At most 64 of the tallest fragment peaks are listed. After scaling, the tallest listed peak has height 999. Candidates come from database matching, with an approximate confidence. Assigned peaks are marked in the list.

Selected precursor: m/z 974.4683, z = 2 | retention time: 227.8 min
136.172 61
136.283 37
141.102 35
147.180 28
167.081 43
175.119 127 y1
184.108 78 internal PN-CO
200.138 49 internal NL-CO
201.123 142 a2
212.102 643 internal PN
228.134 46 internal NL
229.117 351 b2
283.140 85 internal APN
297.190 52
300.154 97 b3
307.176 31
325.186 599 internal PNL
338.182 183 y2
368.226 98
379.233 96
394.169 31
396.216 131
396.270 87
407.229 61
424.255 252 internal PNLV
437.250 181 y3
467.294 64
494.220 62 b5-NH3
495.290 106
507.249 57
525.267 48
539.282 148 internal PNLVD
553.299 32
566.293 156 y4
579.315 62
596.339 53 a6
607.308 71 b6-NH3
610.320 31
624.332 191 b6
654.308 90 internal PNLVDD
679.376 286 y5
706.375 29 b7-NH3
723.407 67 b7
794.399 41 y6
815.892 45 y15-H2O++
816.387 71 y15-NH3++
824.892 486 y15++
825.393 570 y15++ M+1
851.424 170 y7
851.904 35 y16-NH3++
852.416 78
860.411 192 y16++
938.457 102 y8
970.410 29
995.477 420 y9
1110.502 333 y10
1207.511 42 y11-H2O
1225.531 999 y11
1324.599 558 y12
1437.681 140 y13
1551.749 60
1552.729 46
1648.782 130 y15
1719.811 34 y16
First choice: VEAPNLVDDGSGDIEVYR
Confidence: 0.99
Calculated mass: 1946.9222 Da; Mass error: -0.1 ppm; Backbone bonds with an ion: 15 of 17; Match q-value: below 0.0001; Source protein: HP domain-containing protein (TRIADDRAFT_54421, B3RRZ6); Position in protein: 404-421; Precursor neutral mass: 1946.922 Da; Residues the ladder does not order: V1-E2, P4-N5

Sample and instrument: Species sampled: Trichoplax sp. H2. Recorded for this sample: material: whole animals. The proteins had been digested by trypsin. MS2 spectra: HCD, acquired on Q Exactive.